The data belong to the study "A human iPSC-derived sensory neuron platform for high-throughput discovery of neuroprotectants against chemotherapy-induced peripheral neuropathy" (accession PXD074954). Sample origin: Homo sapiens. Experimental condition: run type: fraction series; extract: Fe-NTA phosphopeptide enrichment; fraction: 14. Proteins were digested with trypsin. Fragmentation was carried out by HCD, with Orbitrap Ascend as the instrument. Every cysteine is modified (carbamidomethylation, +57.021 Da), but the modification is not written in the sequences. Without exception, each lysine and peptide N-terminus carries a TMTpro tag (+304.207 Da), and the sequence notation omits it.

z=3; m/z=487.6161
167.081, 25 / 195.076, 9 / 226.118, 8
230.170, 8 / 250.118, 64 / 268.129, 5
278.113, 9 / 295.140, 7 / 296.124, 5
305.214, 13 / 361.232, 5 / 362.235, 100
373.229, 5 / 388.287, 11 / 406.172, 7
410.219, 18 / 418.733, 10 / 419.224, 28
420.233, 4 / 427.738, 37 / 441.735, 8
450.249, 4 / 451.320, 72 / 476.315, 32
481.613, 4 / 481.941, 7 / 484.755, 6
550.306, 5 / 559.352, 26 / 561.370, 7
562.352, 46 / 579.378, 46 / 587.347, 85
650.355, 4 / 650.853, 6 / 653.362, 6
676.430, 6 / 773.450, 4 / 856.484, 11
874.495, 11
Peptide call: GPQES[Dehydrated]PQK, 90%
Mods: dehydration on S5
Theoretical neutral mass: 1459.8280 Da
Mass error: -1.1 ppm
Intensity explained: 64%
Bonds covered: 6 of 7
Species: Homo sapiens
Observed mass: 1459.826 Da
Annotation:
int(S[Dehydrated]P): 167.081
int(PQ): 226.118
int(ES[Dehydrated]P-H2O): 278.113
int(S[Dehydrated]PQ): 295.140
int(ES[Dehydrated]P): 296.124
cleaved tag: 305.214
b1: 362.235
y4++: 373.229
y1: 451.320
precursor-H2O+++: 481.613
precursor-NH3+++: 481.941
y7++: 550.306
a3: 559.352
y2-H2O: 561.370
y2-NH3: 562.352
y2: 579.378
b3: 587.347
y3: 676.430
y5-H2O: 856.484
y5: 874.495